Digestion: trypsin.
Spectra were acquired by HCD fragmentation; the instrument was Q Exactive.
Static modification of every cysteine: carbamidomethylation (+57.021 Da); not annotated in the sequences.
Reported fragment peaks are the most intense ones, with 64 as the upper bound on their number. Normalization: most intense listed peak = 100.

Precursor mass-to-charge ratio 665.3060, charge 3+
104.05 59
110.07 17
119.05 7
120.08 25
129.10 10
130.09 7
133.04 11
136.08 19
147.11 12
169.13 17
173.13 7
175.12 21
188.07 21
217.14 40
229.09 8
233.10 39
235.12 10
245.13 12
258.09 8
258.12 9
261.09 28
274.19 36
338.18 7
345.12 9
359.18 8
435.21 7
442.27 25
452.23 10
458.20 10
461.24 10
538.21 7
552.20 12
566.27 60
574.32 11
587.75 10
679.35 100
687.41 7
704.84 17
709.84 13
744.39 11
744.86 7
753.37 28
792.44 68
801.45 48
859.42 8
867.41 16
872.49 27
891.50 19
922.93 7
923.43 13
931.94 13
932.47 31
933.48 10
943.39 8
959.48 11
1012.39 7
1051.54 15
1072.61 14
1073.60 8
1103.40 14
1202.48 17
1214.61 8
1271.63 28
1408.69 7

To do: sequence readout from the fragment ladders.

Precursor m/z 665.3060, charge 3+, neutral mass 1992.896 Da.

Take water plus a proton (19.018) as the start and read the y series from the C-terminus:
y1 175.12: +156.10 = R
y2 338.18: +163.06 = Y
y3 452.23: +114.05 = N
y4 566.27: +114.04 = N
y5 679.35: +113.08 = L/I
y6 792.44: +113.09 = L/I
y7 891.50: +99.06 = V
y8 1051.54: +160.04 = C(+57.02)
y9 1214.61: +163.07 = Y
y10 1271.63: +57.02 = G
y11 1408.69: +137.06 = H
Going from the last y ion to the whole peptide (MH+): 585.21 = an unread stretch

b ions in order from the N-terminus, measured from a proton (1.007):
b2 261.09: +260.08 = perhaps E + M (order unknown)
b? 943.39: +682.30 = an unread stretch
b? 1202.48: +259.09 = perhaps C(+57.02) + V, or M + Q (order unknown)

The complement of y 1408.69 lies 325.13 from b 261.09: an unread stretch

Together the steps give <260.08><325.13>HGYCVLLNNYR, with each open stretch written as its mass. I and L are not distinguished.

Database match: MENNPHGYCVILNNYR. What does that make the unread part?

260.08: ME, 260.083 by calculation
325.13: NNP, 325.139 by calculation
Calculated mass 1992.893 Da; observed 1992.896 Da.

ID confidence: confident, 99%
Fragment assignments:
- y(1), 175.12
- y(2), 338.18
- y(3), 452.23
- y(4), 566.27
- y(5), 679.35
- y(6), 792.44
- y(7), 891.50
- y(8), 1051.54
- y(9), 1214.61
- y(10), 1271.63
- y(11), 1408.69
- y(11)++, 704.84
- y(12)++, 753.37
- y(14)++, 867.41
- y(15)++, 931.94
- b(2), 261.09
- b(8), 943.39
- b(9), 1103.40
- b(9)++, 552.20
- b(10), 1202.48
- y(12)-NH3++, 744.86
- y(15)-H2O++, 922.93
- y(15)-NH3++, 923.43
- a(2), 233.10
- int(NN), 229.09
- int(PH), 235.12
- immonium M, 104.05
- immonium H, 110.07
- immonium C(cam), 133.04
- immonium Y, 136.08